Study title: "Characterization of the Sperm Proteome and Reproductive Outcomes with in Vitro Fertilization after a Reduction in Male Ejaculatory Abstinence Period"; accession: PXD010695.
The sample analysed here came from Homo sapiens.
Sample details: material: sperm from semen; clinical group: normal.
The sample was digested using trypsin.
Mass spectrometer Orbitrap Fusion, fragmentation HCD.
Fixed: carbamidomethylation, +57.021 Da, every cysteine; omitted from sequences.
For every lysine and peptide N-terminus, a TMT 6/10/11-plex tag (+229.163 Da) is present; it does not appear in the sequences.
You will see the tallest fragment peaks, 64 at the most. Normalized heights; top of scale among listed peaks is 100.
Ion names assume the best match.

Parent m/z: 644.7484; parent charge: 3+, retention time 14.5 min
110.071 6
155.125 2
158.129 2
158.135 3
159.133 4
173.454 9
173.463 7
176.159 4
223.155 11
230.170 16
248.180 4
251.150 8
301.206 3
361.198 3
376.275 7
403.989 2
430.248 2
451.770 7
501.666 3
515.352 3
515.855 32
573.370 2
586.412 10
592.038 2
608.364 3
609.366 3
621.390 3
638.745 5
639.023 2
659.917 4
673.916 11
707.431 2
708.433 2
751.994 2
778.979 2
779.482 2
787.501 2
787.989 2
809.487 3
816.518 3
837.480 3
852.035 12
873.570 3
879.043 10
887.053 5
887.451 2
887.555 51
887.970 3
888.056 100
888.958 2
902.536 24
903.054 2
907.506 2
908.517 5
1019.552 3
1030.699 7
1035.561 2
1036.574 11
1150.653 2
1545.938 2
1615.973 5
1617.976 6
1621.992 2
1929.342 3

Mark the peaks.
230.170,cleaved tag
301.206,b1
376.275,y1
430.248,b2
451.770,b4++
501.666,y7+++
515.855,y5++
573.370,y6++
586.412,y3
638.745,parent-H2O+++
673.916,b6++
751.994,y7++
778.979,b8++
779.482,b8++ iso1
787.501,b3
816.518,y8++
902.536,b4
1030.699,y5

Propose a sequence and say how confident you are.
1) AEKDSKPIK (prob. 99%)